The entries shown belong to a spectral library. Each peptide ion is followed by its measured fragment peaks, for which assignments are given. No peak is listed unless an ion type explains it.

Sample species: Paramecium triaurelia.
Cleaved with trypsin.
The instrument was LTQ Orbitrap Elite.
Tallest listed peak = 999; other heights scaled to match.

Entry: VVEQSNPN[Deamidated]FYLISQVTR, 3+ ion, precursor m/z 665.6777
590.3234 (999) y5
136.0758 (901) imm. Y
703.4066 (901) y6
816.4862 (507) y7
120.0810 (465) imm. F
171.1469 (320) a2
979.5527 (278) y8
1016.4722 (231) b9
657.3211 (225) b6
869.4036 (180) b8
375.2347 (172) y3
503.2910 (172) y4
276.1653 (151) y2
1179.5364 (120) b10
175.1191 (115) y1
639.3080 (112) b6-H2O
1126.6199 (107) y9
456.2416 (81) b4
998.4529 (73) b9-H2O
1338.7045 (66) y11
543.2738 (66) b5
1161.5173 (64) b10-H2O
328.1837 (63) b3
669.8492 (58) y11++
360.1540 (48) int PN[Deamidated]F
573.2999 (38) y5-NH3
523.2199 (35) int PN[Deamidated]FY
686.3869 (33) y6-NH3
1292.6223 (33) b11
636.2974 (31) int PN[Deamidated]FYL
352.2022 (30) y6++
1241.6560 (29) y10
459.1783 (29) int EQSN
Assignment confidence: 99%

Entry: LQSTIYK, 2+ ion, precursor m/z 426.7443
611.3388 (999) y5
310.1752 (544) y2
722.3719 (474) y6-NH3
739.3976 (442) y6
242.1495 (316) b2
225.1229 (186) b2-NH3
284.1599 (179) int STI-H2O
147.1127 (162) y1
302.1703 (110) int STI
423.2594 (105) y3
524.3075 (87) y4
412.2147 (85) b4-H2O
136.0757 (69) imm. Y
361.1965 (61) y6-H2O++
292.1649 (60) y2-H2O
130.0839 (55) y1-NH3
214.1528 (53) a2
430.2294 (45) b4
593.3328 (38) y5-H2O
216.0967 (29) int QS
317.1448 (29) int QST
299.1349 (28) int QST-H2O
189.0868 (28) int ST
329.1812 (20) b3
249.1597 (19) int IY-CO
277.1543 (16) int IY
101.0710 (15) imm. Q
171.0765 (12) int ST-H2O
Assignment confidence: 85%
Lower-ranked matches: LQSTLYK (15%)

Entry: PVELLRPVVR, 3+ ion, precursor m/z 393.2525
540.8482 (999) y9++
491.3138 (813) y8++
169.1333 (176) a2
426.7925 (112) y7++
470.3084 (71) y4
482.3083 (49) y8-H2O++
175.1189 (46) y1
197.1284 (45) b2
722.4691 (27) y6-NH3
370.2502 (24) y6++
609.3851 (19) y5-NH3
835.5482 (18) y7-NH3
229.1177 (12) int VE
Assignment confidence: 99%